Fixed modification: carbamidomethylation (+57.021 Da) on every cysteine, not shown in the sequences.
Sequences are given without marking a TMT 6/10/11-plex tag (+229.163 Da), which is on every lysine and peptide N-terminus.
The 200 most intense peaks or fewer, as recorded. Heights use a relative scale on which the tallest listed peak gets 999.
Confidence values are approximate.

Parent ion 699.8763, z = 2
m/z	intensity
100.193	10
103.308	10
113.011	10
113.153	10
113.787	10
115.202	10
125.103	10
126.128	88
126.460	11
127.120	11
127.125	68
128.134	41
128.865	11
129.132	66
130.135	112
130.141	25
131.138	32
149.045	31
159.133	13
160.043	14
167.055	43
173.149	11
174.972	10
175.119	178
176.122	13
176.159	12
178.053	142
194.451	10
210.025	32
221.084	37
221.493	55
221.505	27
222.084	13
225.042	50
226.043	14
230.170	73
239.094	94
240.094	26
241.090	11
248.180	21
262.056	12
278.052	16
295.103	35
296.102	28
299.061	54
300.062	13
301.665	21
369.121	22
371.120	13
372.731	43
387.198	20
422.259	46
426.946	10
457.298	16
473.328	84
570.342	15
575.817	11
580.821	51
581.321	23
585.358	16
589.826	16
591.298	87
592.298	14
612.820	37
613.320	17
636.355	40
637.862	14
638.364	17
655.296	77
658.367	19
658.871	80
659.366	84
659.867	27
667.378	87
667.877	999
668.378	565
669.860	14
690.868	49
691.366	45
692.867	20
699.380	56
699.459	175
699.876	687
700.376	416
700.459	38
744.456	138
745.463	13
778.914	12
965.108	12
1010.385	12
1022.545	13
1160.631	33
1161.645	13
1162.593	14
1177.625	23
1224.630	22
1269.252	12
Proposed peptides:
- M[+15.9949]YDKPDR: probable
Formula: C55[13C]8H101N13[15N]2O18S
Monoisotopic mass: 1397.7379 Da
Mass error: +0.1 ppm
Cleavages seen: 4 of 6
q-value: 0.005
Observed mass: 1397.738 Da
Residues the ladder does not order: Y2-D3, P5-D6
Interpreted peaks:
126.128 → reporter ion
127.120 → reporter ion
127.125 → reporter ion
128.134 → reporter ion
129.132 → reporter ion
130.135 → reporter ion
130.141 → reporter ion
131.138 → reporter ion
175.119 → y1
176.122 → y1 isotope
230.170 → cleaved tag
372.731 → y4^2+
387.198 → y3
591.298 → b3-CH4SO
592.298 → b3-CH4SO isotope
612.820 → b6^2+
613.320 → b6^2+ isotope
655.296 → b3
667.877 → parent-CH4SO^2+
668.378 → parent-CH4SO^2+ isotope
690.868 → parent-H2O^2+
691.366 → parent-H2O^2+ isotope
699.876 → parent^2+
700.376 → parent^2+ isotope
744.456 → y4
745.463 → y4 isotope
1022.545 → y6
1160.631 → b6-CH4SO
1161.645 → b6-CH4SO isotope
1224.630 → b6

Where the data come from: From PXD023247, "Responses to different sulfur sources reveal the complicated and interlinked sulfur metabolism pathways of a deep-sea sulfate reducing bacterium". Derived from Oceanidesulfovibrio marinus. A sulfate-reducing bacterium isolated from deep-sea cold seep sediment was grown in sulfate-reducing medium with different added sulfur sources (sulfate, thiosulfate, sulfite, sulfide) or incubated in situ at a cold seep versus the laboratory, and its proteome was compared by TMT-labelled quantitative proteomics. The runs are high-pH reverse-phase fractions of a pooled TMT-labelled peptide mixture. Digest: trypsin. Spectra were recorded on Q Exactive Plus using HCD fragmentation.